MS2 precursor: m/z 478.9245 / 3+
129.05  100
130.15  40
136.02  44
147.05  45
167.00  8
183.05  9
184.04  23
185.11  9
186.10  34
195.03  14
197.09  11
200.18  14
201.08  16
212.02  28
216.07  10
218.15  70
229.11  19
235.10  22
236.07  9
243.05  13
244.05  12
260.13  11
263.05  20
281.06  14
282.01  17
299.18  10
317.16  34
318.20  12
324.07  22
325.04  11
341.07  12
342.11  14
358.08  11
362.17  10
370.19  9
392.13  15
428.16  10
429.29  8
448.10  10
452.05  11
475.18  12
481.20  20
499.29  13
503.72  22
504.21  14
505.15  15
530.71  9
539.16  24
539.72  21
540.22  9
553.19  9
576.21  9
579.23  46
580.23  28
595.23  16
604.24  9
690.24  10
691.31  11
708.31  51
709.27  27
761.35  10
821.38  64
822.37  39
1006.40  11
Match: NNEAGKLEVYVAK (very high, 99%)
Chemical formula: C63H103N17O21
Calculated mass: 1433.7514 Da
Share of listed intensity explained: 52%
Cleavages seen: 10 of 12
Protein match: NifT/FixU (Tery_4128, Q10X88)
Position in protein: 7-19
Precursor neutral mass: 1433.752 Da
Ion assignments:
129.05: y1-H2O
136.02: Imm-Y
147.05: y1
201.08: a2 or y2-NH3
212.02: b2-NH3
218.15: y2
229.11: b2
317.16: y3
341.07: b3-NH3
358.08: b3
475.18: y8^2+
503.72: y9^2+
539.16: y10^2+
579.23: y5
604.24: y11^2+
691.31: y6-NH3
708.31: y6
709.27: y6 iso1
821.38: y7
822.37: y7 iso1

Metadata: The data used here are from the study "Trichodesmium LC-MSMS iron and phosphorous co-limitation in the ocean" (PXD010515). The sample comes from Trichodesmium erythraeum IMS101. Recorded for this sample: strain: IMS101. Enzyme: trypsin. Data acquired on Orbitrap Fusion. MS2 resolution: low (0.5 m/z tolerance).